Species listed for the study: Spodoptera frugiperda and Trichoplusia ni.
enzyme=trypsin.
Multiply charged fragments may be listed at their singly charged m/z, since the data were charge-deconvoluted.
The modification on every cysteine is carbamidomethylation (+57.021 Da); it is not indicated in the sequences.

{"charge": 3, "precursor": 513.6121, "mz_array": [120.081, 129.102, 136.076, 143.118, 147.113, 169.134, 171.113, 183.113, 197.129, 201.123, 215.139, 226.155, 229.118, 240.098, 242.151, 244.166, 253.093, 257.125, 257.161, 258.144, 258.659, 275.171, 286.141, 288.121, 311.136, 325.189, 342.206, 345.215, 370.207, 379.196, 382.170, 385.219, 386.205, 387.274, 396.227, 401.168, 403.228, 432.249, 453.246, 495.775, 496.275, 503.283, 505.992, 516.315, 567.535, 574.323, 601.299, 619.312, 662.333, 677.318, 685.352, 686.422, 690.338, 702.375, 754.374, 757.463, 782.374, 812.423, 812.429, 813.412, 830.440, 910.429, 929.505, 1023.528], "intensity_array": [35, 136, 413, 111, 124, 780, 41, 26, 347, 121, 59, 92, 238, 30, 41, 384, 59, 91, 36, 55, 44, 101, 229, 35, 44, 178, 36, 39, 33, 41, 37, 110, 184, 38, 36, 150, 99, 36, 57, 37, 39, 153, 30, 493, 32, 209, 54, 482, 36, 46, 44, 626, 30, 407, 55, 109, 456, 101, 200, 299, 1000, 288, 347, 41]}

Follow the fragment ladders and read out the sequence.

The 3+ precursor ion, m/z 513.6121, has neutral mass 1537.814 Da.

y ions in order from the C-terminus, measured from water plus a proton (19.018):
y1 147.113: +128.095 = K
y2 275.171: +128.058 = Q
y3 403.228: +128.057 = Q
y4 516.315: +113.087 = L/I
y6 686.422: +170.107 = maybe A + V, or G + L/I; order not shown
y7 757.463: +71.041 = A
Last y ion to MH+: 781.36 = an unassigned stretch

b ladder as read from the N-terminus, with a proton (1.007) as the base:
b ion 619.312: +618.305 = an unassigned stretch
b ion 782.374: +163.062 = Y
b ion 910.429: +128.055 = maybe Q, or A + G; order not shown
b ion 1023.528: +113.099 = L/I

Across the two ladders, b 910.429 to the complement of y 686.422: 57.02 = G

Partial sequence: {618.305}YAGLLQQK. I and L are not distinguished.

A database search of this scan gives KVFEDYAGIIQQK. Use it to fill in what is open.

Gap 618.305 -> KVFED (618.301)
Whole peptide: calculated 1537.814 Da, measured 1537.814.

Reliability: very high
Assignments: {"147.113": "y1", "275.171": "y2", "403.228": "y3", "516.315": "y4", "258.659": "y4²⁺", "686.422": "y6", "757.463": "y7", "619.312": "b5", "782.374": "b6", "910.429": "b8", "1023.528": "b9", "129.102": "y1-H2O", "257.161": "y2-H2O", "258.144": "y2-NH3", "385.219": "y3-H2O", "386.205": "y3-NH3", "601.299": "b5-H2O", "754.374": "a6", "242.151": "AGI internal", "370.207": "IQQ internal", "120.081": "Imm-F", "136.076": "Imm-Y"}